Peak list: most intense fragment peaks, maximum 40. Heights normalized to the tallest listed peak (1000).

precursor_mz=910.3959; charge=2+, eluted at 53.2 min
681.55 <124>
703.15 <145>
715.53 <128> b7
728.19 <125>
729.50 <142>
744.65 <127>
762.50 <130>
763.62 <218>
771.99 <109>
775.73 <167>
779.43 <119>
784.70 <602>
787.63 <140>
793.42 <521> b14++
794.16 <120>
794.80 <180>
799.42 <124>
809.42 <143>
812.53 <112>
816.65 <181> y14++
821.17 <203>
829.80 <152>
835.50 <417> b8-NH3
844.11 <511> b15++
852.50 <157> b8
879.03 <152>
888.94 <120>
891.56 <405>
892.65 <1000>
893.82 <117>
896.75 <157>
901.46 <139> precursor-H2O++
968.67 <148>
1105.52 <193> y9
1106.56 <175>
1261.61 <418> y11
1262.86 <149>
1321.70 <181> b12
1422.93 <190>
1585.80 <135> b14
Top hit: GMQELGVHPDQETYTD
Assignment confidence: secure, 99%
Modifications: none
Formula: C76H114N20O30S
Theoretical neutral mass: 1818.7730 Da
Precursor error: +2.3 ppm
Share of listed intensity explained: 34%
Bonds covered: 7 of 15
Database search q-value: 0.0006
Source protein: Leucine-rich PPR motif-containing protein, mitochondrial (LRPPRC, P42704)
Organism: Homo sapiens
Precursor neutral mass: 1818.777 Da
Residues the ladder does not order: G1-M2, Q3-L5, G6-V7, P9-E12, T13-Y14

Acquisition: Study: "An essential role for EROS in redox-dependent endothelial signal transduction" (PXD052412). Sample species: Homo sapiens. Sample conditions: strain: HUVEC; material: cells. Proteins were proteolysed with trypsin. Acquisition: CID on LTQ Orbitrap Elite. MS2 resolution: low (0.5 m/z tolerance).